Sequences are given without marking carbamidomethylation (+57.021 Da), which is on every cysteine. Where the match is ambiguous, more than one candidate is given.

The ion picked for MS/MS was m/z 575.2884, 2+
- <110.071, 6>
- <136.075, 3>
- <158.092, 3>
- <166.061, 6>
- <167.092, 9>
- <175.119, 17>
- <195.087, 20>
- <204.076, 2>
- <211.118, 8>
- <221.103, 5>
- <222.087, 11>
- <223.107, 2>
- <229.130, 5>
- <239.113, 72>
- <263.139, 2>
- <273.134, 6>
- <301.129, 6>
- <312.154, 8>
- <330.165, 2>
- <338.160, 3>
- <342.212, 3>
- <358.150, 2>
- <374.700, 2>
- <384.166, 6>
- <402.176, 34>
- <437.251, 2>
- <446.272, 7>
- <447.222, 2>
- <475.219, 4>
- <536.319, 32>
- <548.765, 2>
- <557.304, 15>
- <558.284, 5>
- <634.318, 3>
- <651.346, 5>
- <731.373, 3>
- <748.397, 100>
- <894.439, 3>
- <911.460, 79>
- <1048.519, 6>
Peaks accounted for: y1 (175.119) | y3 (437.251) | y4 (536.319) | y5 (651.346) | y6 (748.397) | y6^2 (374.700) | y7 (911.460) | y8 (1048.519) | b2 (239.113) | b3 (402.176) | y1-17 (158.092) | y5-17 (634.318) | y6-17 (731.373) | y7-17 (894.439) | b2-18 (221.103) | b3-18 (384.166) | a2 (211.118) | int VY (263.139) | int HY-28 (273.134) | int HY (301.129) | int PDV (312.154) | int YPDV (475.219) | Imm-H (110.071) | Imm-Y (136.075)
Match: THYPDVYVR - confident, 99%
Mods: none; Formula: C53H76N14O15; Precursor mass error: +0.7 ppm; Share of listed intensity explained: 81%; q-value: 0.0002

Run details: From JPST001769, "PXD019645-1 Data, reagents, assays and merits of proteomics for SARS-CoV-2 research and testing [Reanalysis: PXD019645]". Digestion was done with trypsin. Spectra from Orbitrap Fusion Lumos.